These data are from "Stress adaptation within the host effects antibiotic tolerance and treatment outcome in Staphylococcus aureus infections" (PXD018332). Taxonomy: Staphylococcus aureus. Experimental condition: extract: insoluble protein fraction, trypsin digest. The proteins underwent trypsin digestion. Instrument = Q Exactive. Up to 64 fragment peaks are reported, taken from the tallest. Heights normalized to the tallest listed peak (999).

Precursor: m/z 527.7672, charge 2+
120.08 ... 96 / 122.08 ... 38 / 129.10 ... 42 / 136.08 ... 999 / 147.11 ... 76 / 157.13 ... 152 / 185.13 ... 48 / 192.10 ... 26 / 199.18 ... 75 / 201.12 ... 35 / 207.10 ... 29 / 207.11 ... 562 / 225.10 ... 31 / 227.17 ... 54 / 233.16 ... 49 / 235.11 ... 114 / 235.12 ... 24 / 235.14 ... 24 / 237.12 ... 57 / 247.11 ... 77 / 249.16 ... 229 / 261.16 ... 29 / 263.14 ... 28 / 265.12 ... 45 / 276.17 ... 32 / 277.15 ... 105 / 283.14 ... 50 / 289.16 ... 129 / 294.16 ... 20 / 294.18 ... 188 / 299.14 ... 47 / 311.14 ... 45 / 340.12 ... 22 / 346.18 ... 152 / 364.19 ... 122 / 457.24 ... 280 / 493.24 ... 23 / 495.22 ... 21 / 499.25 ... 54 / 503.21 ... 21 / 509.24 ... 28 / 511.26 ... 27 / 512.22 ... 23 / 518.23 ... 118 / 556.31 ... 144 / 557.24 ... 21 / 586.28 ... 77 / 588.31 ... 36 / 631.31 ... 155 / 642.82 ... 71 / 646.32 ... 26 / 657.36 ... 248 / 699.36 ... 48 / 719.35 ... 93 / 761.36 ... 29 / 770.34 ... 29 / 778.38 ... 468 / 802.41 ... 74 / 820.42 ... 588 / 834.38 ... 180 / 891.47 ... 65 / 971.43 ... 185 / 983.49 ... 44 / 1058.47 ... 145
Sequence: AYYTVYFK
Estimated probability: 99%
Modifications: none | Elemental formula: C54H71N9O13 | Monoisotopic mass: 1053.5171 Da | Mass error: +2.6 ppm | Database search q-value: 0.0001 | Precursor neutral mass: 1053.520 Da | Residues whose order the peaks leave open: none
Fragment ions: 147.11 is y1, 294.18 is y2, 457.24 is y3, 556.31 is y4, 657.36 is y5, 820.42 is y6, 983.49 is y7, 235.11 is b2, 761.36 is b6, 129.10 is y1-H2O, 276.17 is y2-H2O, 277.15 is y2-NH3, 802.41 is y6-H2O, 207.11 is a2, 201.12 is int(TV), 235.14 is int(VY-CO), 237.12 is int(YT-CO), 247.11 is int(YT-H2O), 263.14 is int(VY), 265.12 is int(YT), 283.14 is int(YF-CO), 311.14 is int(YF), 346.18 is int(YTV-H2O), 364.19 is int(YTV), 511.26 is int(TVYF), 120.08 is immonium F, 136.08 is immonium Y